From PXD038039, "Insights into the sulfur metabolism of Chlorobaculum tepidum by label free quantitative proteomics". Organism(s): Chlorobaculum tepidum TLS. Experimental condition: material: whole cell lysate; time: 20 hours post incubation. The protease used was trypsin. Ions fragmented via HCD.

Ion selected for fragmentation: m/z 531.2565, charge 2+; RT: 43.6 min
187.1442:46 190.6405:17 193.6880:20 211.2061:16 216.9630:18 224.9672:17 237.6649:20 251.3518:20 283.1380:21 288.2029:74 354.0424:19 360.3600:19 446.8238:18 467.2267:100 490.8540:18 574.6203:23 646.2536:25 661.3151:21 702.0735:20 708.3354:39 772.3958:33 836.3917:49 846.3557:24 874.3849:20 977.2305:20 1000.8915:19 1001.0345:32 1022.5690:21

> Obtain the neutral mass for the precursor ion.
1060.498 Da, from (m/z − 1.00728) × 2.

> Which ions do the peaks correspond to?
- 283.14: b4+
- 288.20: y2+
- 467.23: y9++
- 708.34: y6+
- 772.40: y8-CH4SO+
- 836.39: y8+

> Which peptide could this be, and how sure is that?
AGPGASM[+15.9949]ADLR, confident, 99%

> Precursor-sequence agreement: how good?
Compared with the calculated m/z (531.2558), the error amounts to +1.2 ppm.

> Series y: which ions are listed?
y2, y6, y8 and y9.

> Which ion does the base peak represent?
m/z 467.2267: y9++, the last 9 residues (PGASMADLR), charge 2+.